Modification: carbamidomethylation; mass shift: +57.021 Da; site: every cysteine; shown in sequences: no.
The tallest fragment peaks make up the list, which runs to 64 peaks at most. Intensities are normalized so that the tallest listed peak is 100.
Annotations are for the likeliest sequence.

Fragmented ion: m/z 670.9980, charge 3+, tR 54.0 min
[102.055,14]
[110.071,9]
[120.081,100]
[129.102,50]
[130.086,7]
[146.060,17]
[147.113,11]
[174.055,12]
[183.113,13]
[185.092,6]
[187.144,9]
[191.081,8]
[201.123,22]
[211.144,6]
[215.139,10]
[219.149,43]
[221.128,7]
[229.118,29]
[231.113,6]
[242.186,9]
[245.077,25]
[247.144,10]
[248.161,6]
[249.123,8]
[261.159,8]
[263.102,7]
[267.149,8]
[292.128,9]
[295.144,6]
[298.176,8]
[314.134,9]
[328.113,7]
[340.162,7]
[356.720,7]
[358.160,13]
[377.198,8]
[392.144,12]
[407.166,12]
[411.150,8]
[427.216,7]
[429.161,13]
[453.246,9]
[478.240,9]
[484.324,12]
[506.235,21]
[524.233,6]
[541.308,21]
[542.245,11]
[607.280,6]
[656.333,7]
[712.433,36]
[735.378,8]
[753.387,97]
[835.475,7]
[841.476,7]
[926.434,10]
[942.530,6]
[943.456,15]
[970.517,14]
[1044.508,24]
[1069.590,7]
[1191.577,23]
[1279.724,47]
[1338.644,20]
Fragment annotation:
  120.081 imm(F)
  753.387 y7
  129.102 y1-H2O
  229.118 b2
  245.077 int(DE)
  1044.508 y9
  1191.577 y10
  201.123 a2
  506.235 int(PDGHV)
  541.308 y5
  1338.644 y11
  943.456 y8
  102.055 imm(E)
  358.160 b3
  407.166 int(PDGH)
  147.113 y1
  542.245 b5-H2O
  215.139 int(TL)
  926.434 y8-NH3
  292.128 int(TW[+3.9949])
  187.144 int(TL-CO)
  110.071 imm(H)
  735.378 y7-H2O
  249.123 int(FT)
  267.149 int(FF-CO)
  261.159 int(LF)
  377.198 y7^2
  221.128 int(FT-CO)
  656.333 y6
  130.086 y1-NH3
  231.113 int(FT-H2O)
  295.144 int(FF)
  248.161 y2
  607.280 int(PDGHVT)
Putative IDs: {"LDETTLFFTW[+3.9949]PDGHVTK": "90%"}
Monoisotopic mass: 2009.9735 Da
Mass error: -0.6 ppm
Backbone bonds with an ion: 11 of 16
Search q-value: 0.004
Species: Homo sapiens
Measured neutral mass: 2009.972 Da

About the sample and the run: The sample comes from Homo sapiens. Sample details: material: right atrium biopsy; clinical group: mitral valve regurgitation; fraction: 3. Digest: trypsin. Data were collected with HCD fragmentation on Q Exactive.